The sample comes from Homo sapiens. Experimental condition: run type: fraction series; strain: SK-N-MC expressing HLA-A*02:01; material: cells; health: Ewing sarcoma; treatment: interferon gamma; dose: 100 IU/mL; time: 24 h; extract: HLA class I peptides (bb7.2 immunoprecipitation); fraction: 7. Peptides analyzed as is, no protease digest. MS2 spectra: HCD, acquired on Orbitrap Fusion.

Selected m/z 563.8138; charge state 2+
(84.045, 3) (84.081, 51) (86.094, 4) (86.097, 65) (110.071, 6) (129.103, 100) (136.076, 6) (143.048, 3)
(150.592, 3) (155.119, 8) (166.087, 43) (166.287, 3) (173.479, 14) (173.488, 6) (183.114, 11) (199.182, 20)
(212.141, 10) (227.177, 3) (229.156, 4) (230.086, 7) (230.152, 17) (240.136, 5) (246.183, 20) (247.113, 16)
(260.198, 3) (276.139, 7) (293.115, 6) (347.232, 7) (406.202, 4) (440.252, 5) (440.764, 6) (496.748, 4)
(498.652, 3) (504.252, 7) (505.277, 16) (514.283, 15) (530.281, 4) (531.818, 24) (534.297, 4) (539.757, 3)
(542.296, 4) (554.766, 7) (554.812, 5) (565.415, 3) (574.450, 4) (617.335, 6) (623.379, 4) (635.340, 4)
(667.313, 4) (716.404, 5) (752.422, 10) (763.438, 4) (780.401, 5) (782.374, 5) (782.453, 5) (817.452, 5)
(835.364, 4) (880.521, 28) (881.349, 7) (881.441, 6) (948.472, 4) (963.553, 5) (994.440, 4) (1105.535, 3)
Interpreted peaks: 86.097: imm(L/I); 84.081: imm(K-NH3); 880.521: y7; 531.818: precursor-CH4SO++; 246.183: y2; 505.277: b8++; 247.113: b2; 514.283: y8++; 183.114: b2-CH4SO; 752.422: y6; 347.232: y3; 504.252: b4; 440.764: y7++; 136.076: imm(Y); 716.404: b6-CH4SO; 780.401: b6; 963.553: y8-CH4SO; 440.252: b4-CH4SO; 554.812: precursor-H2O++; 817.452: b7-CH4SO; 623.379: y5; 229.156: y2-NH3; 667.313: b5; 406.202: int(EYL); 534.297: int(KEYL); 84.045: imm(E-H2O)
Possible identities:
#1 VM[+15.9949]KEYLTKV (0.99)
Modifications: oxidation on M2; Theoretical neutral mass: 1125.6104 Da; Error: +2.4 ppm; Explained intensity: 49%; Cleavages seen: 8 of 8; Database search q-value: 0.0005; Protein: Clathrin heavy chain 1 (CLTC, Q00610); Location: 1602-1610; Observed mass: 1125.613 Da